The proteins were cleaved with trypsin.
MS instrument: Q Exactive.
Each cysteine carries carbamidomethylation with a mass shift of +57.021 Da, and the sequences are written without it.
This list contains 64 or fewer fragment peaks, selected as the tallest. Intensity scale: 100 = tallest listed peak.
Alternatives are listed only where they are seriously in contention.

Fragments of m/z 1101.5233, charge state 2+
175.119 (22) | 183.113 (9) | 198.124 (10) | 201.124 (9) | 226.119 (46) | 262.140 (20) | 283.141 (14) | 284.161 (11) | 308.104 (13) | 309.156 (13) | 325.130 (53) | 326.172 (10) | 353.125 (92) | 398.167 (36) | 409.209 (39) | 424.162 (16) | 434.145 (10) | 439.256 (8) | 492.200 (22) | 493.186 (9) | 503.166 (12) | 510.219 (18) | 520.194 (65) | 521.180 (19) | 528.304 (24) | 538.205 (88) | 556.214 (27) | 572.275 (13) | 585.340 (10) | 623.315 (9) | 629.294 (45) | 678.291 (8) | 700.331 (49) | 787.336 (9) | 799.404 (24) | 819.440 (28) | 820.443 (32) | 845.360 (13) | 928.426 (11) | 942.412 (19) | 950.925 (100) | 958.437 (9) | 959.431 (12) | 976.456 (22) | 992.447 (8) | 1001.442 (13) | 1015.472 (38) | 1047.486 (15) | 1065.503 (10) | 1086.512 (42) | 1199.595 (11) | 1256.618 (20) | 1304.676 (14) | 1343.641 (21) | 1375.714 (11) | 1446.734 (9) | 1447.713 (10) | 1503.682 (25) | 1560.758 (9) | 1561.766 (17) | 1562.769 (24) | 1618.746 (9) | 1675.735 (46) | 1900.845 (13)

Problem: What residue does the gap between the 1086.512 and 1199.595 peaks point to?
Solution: The two peaks differ by 113.083; this matches leucine or isoleucine (L/I), residue mass 113.084.

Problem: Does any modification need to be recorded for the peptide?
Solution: Nope.

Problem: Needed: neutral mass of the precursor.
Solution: 2201.032 Da = 2 × (m/z − 1.00728).

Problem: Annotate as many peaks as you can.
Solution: 262.14 y2, 409.21 y3, 572.28 y4, 629.29 y5, 700.33 y6, 799.40 y7, 1015.47 y9, 1086.51 y10, 1199.60 y11, 1256.62 y12, 1343.64 y13, 1503.68 y14, 1675.74 y16, 1900.85 y18, 950.93 y18++, 1001.44 y19++, 201.12 b2, 942.41 y18-NH3++, 992.45 y19-H2O++, 183.11 b2-H2O, 284.16 b3-H2O, 283.14 int(PQG), 398.17 int(PQGD)

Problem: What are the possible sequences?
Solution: LSTPQGDCSGLASEVAGYFDK
How sure: 0.90

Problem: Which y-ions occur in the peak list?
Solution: y2, y3, y4, y5, y6, y7, y9, y10, y11, y12, y13, y14, y16, y18 and y19.

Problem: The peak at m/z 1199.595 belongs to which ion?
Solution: That peak, m/z 1199.595, is y11: the last 11 residues (LASEVAGYFDK), charge 1+.